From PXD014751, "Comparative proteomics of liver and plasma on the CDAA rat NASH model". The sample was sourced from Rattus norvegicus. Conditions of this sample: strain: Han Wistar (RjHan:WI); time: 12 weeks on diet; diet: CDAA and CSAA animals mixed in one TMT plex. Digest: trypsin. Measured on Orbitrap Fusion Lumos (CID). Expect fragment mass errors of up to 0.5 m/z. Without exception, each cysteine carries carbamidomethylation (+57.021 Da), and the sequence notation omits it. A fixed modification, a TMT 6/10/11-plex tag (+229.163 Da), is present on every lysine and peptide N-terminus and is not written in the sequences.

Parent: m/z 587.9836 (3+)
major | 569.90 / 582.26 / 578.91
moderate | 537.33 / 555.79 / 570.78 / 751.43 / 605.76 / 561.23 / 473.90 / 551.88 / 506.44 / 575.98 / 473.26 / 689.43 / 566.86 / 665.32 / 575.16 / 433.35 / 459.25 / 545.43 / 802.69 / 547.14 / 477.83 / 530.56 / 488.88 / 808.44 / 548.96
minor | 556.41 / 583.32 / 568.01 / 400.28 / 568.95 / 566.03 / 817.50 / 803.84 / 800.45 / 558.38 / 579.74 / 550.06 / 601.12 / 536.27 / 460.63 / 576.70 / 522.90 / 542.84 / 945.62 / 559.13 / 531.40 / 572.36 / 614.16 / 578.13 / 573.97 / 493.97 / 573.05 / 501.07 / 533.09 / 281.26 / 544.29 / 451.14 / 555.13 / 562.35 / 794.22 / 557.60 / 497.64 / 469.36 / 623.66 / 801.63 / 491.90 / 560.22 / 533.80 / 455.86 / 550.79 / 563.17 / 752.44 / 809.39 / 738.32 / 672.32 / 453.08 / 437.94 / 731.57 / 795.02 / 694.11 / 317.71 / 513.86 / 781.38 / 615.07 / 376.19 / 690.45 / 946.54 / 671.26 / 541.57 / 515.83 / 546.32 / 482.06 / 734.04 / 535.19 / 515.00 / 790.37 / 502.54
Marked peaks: y2 +GK (433.35), y3 +Q (561.23), y4 +Q (689.43), y5 +Q (817.50), y7++ +GH (506.44), b5 (751.43), b6 +G (808.44), b7 +H (945.62), b7++ (473.26), b8++ +Q (537.33), b10++ +QQ (665.32), p-H2O+++ (582.26), y3 M+1 (562.35), y4 M+1 (690.45), b5 M+1 (752.44), b6 M+1 (809.39), b7 M+1 (946.54)
Call: GPTEHGHQQQGK [confident]
Formula: C69[13C]8H122N22[15N]2O23; Error: -1.9 ppm; Bond coverage: 6 of 11; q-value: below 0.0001; Protein: KH and NYN domain containing (Khnyn, A0ABK0LZS8); Protein positions: 657-668; Species: Rattus norvegicus; Measured neutral mass: 1760.929 Da; Residues the ladder does not order: G1-H5, G11-K12